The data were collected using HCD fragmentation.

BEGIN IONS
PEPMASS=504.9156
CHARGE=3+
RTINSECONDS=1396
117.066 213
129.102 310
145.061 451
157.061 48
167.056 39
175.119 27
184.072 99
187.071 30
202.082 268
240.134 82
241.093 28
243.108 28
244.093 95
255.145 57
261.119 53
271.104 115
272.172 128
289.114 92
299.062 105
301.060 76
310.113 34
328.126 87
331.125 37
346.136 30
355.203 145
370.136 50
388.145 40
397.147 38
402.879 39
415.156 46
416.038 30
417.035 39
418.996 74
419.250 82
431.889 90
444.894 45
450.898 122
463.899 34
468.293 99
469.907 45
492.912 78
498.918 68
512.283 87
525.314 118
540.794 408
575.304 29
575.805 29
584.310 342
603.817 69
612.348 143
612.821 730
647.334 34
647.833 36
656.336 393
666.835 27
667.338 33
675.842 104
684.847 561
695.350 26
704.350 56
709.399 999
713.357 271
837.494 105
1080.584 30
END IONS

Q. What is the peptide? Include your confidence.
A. SGGSGSGGEKPSGPVPR
Confidence in the match: secure, 99%
Other possibilities: n/a

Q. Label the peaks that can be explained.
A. 117.066 -> a2; 145.061 -> b2; 175.119 -> y1; 184.072 -> b3-18; 187.071 -> GE internal; 202.082 -> b3; 244.093 -> GGE internal; 255.145 -> y2-17; 261.119 -> a4; 271.104 -> b4-18; 272.172 -> y2; 289.114 -> b4; 328.126 -> b5-18; 331.125 -> SGGE internal; 346.136 -> b5; 355.203 -> y7^2; 415.156 -> b6-18; 419.250 -> y8^2; 468.293 -> y4; 498.918 -> parent-18^3; 512.283 -> y10^2; 525.314 -> y5; 540.794 -> y11^2; 575.304 -> y12-18^2; 575.805 -> y12-18^2 13C; 584.310 -> y12^2; 603.817 -> y13-18^2; 612.348 -> y6; 612.821 -> y13^2; 647.334 -> y14-18^2; 647.833 -> y14-18^2 13C; 656.336 -> y14^2; 675.842 -> y15-18^2; 684.847 -> y15^2; 704.350 -> y16-18^2; 709.399 -> y7; 713.357 -> y16^2; 837.494 -> y8; 1080.584 -> y11

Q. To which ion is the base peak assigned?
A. Ion: y7. m/z: 709.399. Corresponds to the last 7 residues (PSGPVPR), charge 1+.